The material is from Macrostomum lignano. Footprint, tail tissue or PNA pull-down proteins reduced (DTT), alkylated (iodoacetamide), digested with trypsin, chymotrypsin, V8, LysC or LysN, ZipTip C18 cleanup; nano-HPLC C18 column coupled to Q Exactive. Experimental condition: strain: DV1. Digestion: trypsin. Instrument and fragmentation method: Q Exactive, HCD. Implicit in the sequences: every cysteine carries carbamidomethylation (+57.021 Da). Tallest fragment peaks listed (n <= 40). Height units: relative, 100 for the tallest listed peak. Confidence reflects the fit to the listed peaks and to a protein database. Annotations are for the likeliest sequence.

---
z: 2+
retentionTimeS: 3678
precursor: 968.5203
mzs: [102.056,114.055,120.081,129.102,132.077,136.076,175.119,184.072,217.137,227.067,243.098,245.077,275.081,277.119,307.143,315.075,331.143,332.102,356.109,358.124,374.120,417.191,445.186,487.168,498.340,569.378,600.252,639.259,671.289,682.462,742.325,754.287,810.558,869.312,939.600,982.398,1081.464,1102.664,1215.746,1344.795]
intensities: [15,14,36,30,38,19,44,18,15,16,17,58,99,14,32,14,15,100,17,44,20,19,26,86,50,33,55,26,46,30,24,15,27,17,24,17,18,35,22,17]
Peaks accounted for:
- Imm-E, 102.056
- Imm-F, 120.081
- Imm-Y, 136.076
- y1, 175.119
- b2, 275.081
- FE internal, 277.119
- b3-NH3, 315.075
- CGL internal, 331.143
- b3, 332.102
- a4, 417.191
- b4, 445.186
- y4, 498.340
- y5, 569.378
- y6, 682.462
- y7, 810.558
- y8, 939.600
- y9, 1102.664
- y10, 1215.746
- y11, 1344.795
Peptide candidates:
- NCGLFELYEKLAPIIR (0.99)
Calculated mass: 1935.0288 Da; Share of listed intensity explained: 51%; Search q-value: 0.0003; Measured neutral mass: 1935.026 Da; Order taken from the database: N1-C2, P13-I15